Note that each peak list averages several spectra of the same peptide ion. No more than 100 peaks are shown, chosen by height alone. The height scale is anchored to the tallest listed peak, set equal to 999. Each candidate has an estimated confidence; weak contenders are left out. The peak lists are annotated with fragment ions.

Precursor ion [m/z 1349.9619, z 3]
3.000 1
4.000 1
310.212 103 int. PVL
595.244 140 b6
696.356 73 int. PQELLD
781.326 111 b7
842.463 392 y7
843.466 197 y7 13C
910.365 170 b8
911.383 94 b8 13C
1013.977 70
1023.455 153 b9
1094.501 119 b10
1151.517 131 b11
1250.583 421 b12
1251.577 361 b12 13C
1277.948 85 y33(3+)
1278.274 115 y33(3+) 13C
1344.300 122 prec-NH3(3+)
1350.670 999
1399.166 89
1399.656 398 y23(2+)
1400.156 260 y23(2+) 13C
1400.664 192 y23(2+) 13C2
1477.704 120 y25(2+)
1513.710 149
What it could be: {"DTPSGHWEIAGVPVLFEWGYFSDHEN(deam)SFPQELLDK": "probable"}
Mods: deamidation on N26
Chemical formula: C188H259N43O58
Calculated mass: 4046.8639 Da
Matched intensity: 74%
Protein: Phosphopentomutase (deoB, P0A6K6)

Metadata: The sample was prepared from Escherichia coli. The data were collected using HCD fragmentation.